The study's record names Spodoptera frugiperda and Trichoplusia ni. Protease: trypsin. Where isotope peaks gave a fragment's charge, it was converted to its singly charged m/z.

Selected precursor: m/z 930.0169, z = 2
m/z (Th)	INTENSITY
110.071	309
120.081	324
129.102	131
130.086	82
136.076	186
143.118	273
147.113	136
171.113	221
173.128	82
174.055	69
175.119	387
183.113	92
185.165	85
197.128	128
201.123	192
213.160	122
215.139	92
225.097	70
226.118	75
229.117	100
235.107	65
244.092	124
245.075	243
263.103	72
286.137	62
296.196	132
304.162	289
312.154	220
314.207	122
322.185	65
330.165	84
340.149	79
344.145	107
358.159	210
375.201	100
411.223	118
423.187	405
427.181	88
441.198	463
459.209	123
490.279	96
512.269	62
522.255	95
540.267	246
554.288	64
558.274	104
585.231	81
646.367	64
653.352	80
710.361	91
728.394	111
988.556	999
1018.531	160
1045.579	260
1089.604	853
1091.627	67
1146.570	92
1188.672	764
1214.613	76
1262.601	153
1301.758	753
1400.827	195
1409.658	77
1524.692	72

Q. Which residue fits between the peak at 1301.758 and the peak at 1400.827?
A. The residue matching the gap of 99.069 is valine (V), residue mass 99.068.

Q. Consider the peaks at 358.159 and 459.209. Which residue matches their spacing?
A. The peaks are 101.050 apart, matching threonine (T) with residue mass 101.048.

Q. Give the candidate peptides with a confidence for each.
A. EDLTVLVTPQSQLLFR [0.99]

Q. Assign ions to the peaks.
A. y1 = 175.119, y2 = 322.185, y8 = 988.556, y9 = 1089.604, y10 = 1188.672, y11 = 1301.758, y12 = 1400.827, b2 = 245.075, b3 = 358.159, b4 = 459.209, b5 = 558.274, b3-H2O = 340.149, b4-H2O = 441.198, b5-H2O = 540.267, b6-H2O = 653.352, a3 = 330.165, TV-CO internal = 173.128, TV-H2O internal = 183.113, VL-CO internal = 185.165, LT-H2O internal = 197.128, TV internal = 201.123, VL internal = 213.160, LT internal = 215.139, PQ internal = 226.118, DL internal = 229.117, LTV-H2O internal = 296.196, LTV internal = 314.207, F immonium = 120.081

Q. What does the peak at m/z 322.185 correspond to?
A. Peak at m/z 322.185, assigned y2: the last 2 residues (FR), charge 1+.